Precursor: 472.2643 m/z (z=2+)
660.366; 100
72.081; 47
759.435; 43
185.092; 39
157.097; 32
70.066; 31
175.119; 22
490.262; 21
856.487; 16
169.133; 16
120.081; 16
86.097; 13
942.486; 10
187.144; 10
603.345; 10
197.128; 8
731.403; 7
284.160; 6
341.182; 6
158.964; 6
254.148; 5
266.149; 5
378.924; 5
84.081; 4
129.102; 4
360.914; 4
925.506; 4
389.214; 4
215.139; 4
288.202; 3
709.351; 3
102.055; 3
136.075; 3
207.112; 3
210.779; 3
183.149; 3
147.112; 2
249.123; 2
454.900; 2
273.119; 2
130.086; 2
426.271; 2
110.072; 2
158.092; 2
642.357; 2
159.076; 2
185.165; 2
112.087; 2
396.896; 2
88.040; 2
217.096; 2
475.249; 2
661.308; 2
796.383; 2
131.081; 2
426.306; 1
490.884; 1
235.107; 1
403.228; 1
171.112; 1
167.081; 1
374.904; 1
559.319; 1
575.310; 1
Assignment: SPVGLTVDR (confidence 0.99)
Calculated mass: 942.5134 Da | Explained intensity: 80% | Cleavages seen: 7 of 8 | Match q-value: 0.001 | Protein match: Putative streptogramin lyase (NVIE_003330, A0A060HCR5) | Taxon: Nitrososphaera viennensis | Observed mass: 942.514 Da | Residues the ladder does not order: V7-D8
Annotation: 70.066 [imm P] | 72.081 [imm V] | 86.097 [imm L/I] | 88.040 [imm D] | 112.087 [imm R-NH3] | 157.097 [a2] | 158.092 [y1-NH3] | 167.081 [b2-H2O] | 169.133 [internal PV-CO] | 171.112 [internal GL] | 175.119 [y1] | 185.092 [b2] | 187.144 [internal LT-CO] | 197.128 [internal PV] | 215.139 [internal LT] | 254.148 [internal PVG] | 266.149 [b3-H2O] | 273.119 [y2-NH3] | 284.160 [b3] | 341.182 [b4] | 389.214 [y3] | 490.262 [y4] | 603.345 [y5] | 642.357 [y6-H2O] | 660.366 [y6] | 759.435 [y7] | 856.487 [y8]

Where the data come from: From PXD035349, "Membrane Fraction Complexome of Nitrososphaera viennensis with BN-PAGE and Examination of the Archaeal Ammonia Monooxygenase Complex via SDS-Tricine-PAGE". The specimen is from Nitrososphaera viennensis EN76. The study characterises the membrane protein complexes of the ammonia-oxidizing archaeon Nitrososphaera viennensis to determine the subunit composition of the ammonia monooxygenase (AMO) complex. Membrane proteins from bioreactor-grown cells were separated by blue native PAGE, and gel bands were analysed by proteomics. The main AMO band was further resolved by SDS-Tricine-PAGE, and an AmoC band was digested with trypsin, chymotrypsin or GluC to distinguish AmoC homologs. Conditions of this sample: strain: EN76; material: membrane fraction; medium: freshwater medium with ammonium chloride and pyruvate; setting: continuous bioreactor culture; extract: n-dodecyl-beta-D-maltoside solubilised membrane proteins, gel bands. Protein digestion was performed with trypsin. The instrument used was Q Exactive HF. Charge deconvolution was applied to those fragments whose charge was readable.